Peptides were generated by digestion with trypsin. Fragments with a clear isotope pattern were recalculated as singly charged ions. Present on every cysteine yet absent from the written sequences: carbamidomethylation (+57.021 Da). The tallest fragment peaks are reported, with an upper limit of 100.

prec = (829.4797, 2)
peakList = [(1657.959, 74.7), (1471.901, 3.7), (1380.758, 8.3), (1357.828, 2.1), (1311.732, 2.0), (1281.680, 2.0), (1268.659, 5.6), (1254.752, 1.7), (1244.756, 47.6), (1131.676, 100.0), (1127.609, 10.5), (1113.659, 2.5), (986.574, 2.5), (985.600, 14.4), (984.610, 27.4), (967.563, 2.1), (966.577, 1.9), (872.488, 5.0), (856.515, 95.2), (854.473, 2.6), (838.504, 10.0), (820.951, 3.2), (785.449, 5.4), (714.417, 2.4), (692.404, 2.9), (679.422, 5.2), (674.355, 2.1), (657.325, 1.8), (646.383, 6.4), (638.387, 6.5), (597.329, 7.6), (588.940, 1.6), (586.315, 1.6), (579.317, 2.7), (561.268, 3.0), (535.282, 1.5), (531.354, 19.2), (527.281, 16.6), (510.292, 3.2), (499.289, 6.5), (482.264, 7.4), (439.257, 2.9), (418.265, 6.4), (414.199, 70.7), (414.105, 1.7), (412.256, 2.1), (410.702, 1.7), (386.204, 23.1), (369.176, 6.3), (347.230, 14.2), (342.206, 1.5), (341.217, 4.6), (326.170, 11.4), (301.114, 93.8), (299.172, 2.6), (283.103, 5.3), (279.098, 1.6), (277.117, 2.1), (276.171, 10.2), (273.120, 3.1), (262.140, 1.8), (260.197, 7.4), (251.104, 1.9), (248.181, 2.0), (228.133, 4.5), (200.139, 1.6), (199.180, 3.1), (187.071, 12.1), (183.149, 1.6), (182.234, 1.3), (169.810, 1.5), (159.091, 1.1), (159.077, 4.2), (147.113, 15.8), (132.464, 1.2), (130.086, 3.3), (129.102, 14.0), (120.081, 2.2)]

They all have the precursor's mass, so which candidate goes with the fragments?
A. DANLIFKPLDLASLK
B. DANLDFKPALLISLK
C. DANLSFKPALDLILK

A, DANLIFKPLDLASLK. Ion matches (b and y): 19 for A, 11 for B and 9 for C.

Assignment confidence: secure, 99%
Peak assignments: y1 at 147.113 | y2 at 260.197 | y3 at 347.230 | y4 at 418.265 | y5 at 531.354 | y6 at 646.383 | y8 at 856.515 | y9 at 984.610 | y10 at 1131.676 | y11 at 1244.756 | y12++ at 679.422 | y13 at 1471.901 | b2 at 187.071 | b3 at 301.114 | b4 at 414.199 | b5 at 527.281 | b6 at 674.355 | b10 at 1127.609 | b12 at 1311.732 | y1-H2O at 129.102 | y1-NH3 at 130.086 | y8-H2O at 838.504 | y10-H2O at 1113.659 | b3-H2O at 283.103 | b6-NH3 at 657.325 | b13-H2O at 1380.758 | a2 at 159.077 | a3 at 273.120 | a4 at 386.204 | a5 at 499.289 | parent at 1657.959 | int(NL-CO) at 200.139 | int(NL) at 228.133 | int(FK) at 276.171 | int(ANL) at 299.172 | int(PLD) at 326.170 | int(NLI) at 341.217 | int(ANLI) at 412.256 | int(PLDL) at 439.257 | int(PLDLA) at 510.292 | int(PLDLAS) at 597.329 | F immonium at 120.081